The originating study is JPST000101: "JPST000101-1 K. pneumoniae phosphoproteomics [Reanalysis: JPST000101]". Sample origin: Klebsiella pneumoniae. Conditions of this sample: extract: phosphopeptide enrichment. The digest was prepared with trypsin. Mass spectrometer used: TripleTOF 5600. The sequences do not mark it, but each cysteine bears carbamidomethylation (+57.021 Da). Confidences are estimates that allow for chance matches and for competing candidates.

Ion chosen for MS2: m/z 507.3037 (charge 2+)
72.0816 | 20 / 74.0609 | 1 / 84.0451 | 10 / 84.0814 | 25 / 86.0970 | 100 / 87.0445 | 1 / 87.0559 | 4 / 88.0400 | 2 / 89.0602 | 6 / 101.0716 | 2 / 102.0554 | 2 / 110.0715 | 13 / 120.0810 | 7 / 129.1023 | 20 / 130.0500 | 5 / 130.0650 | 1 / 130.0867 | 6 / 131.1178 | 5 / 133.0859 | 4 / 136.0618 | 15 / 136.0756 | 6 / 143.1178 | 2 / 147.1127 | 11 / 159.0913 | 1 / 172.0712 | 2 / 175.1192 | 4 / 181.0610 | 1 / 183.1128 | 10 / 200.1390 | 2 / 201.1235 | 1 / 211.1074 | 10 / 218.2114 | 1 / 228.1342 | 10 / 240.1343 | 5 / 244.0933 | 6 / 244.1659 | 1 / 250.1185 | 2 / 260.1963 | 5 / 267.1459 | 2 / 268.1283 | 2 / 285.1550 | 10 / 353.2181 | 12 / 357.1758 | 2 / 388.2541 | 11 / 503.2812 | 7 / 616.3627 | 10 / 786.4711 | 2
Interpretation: LNGLLDGALK, firm
PTMs: none; Chemical formula: C45H80N12O14; Calculated monoisotopic mass: 1012.5917 Da; Precursor mass error: +1.1 ppm; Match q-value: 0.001; Precursor neutral mass: 1012.593 Da; Residues whose order the peaks leave open: L1-N2, G7-A8
Assignments: Imm-L/I = 86.0970, Imm-K-NH3 = 84.0814, y1-H2O = 129.1023, y1 = 147.1127, y4 = 388.2541, b2 = 228.1342, b3 = 285.1550, b2-NH3 = 211.1074, y6 = 616.3627, y5 = 503.2812, DGA internal = 244.0933, y1-NH3 = 130.0867, y2 = 260.1963, Imm-N = 87.0559, a2 = 200.1390, y8 = 786.4711, LDGA internal = 357.1758, Imm-D = 88.0400, NG internal = 172.0712, b3-NH3 = 268.1283, b3-H2O = 267.1459